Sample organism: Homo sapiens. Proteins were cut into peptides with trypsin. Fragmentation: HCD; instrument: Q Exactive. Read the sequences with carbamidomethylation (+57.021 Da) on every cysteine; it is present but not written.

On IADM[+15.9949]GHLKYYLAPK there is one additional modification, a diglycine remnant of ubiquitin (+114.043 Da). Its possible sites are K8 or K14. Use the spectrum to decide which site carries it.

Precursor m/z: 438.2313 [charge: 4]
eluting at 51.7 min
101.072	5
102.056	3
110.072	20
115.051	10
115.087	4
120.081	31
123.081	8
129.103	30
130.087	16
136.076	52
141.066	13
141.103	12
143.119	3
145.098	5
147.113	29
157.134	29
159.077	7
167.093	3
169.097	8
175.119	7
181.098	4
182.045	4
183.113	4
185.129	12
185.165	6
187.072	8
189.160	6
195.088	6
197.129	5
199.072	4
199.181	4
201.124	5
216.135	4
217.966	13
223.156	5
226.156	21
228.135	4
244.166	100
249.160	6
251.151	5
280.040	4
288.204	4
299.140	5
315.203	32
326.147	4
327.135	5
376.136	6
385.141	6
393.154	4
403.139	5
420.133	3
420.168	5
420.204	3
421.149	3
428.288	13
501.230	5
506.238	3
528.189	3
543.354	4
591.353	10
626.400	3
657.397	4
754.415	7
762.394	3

The modification sits at K8, so the peptide is IADM[+15.9949]GHLK[+114.0429]YYLAPK. y1 at 147.113, y2 at 244.166 and y3 at 315.203: consistent with K8, not with K14.

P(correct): 99%
Fragment ions:
y1: 147.113
y2: 244.166
y3: 315.203
y4: 428.288
y5: 591.353
y6: 754.415
b2: 185.129
y1-H2O: 129.103
y1-NH3: 130.087
y2-H2O: 226.156
a2: 157.134
AP-CO internal: 141.103
AD-CO internal: 159.077
GH-CO internal: 167.093
AP internal: 169.097
AD internal: 187.072
GH internal: 195.088
HL-CO internal: 223.156
HL internal: 251.151
YY-CO internal: 299.140
YY internal: 327.135
imm H: 110.072
imm Y: 136.076